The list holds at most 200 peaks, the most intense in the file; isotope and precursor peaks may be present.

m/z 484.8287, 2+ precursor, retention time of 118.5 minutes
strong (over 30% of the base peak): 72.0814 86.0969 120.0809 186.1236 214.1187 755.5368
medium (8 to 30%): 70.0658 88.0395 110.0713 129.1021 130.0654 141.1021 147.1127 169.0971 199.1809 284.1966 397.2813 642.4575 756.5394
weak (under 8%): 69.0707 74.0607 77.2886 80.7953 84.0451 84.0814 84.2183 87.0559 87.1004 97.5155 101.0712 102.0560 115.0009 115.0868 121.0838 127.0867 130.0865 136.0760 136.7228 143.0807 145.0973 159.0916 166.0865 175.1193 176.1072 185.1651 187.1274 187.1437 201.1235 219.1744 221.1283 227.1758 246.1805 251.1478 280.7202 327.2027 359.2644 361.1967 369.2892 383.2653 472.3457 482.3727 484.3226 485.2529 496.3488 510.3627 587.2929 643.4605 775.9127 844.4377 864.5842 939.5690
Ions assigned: y1 +K 147.1127, y2 +V 246.1805, y3 +L 359.2644, y4 +L 472.3457, y6 +GL 642.4575, y7 +I 755.5368, b2 +NV 214.1187, b3 +I 327.2027, y1-H2O 129.1021, y1-NH3 130.0865, a1 87.0559, a2 186.1236, internal LL-CO 199.1809, internal LL 227.1758, internal IGL 284.1966, internal VIGL 383.2653, internal IGLL 397.2813, imm(V) 72.0814, imm(K-NH3) 84.0814, imm(L/I) 86.0969, imm(L/I) iso1 87.1004, a2 iso1 187.1274, y6 iso1 643.4605, y7 iso1 756.5394
Peptide candidates: {"NVIGLLLVK": "99%"}
Mods: none | Mass error: -0.2 ppm | Matched intensity: 60% | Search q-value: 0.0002 | Precursor neutral mass: 967.643 Da | Residues the ladder does not order: N1-V2, G4-L5

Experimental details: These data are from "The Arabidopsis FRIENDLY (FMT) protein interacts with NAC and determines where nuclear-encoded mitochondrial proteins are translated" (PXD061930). The origin of the sample is Arabidopsis thaliana. The sample: material: seedlings; time: 8 days growth, 6 h biotin labelling; medium: liquid medium; extract: streptavidin-purified biotinylated proteins, on-bead trypsin digest. Enzymatic digestion was performed using trypsin. Measurements were performed with Q Exactive Plus as the instrument.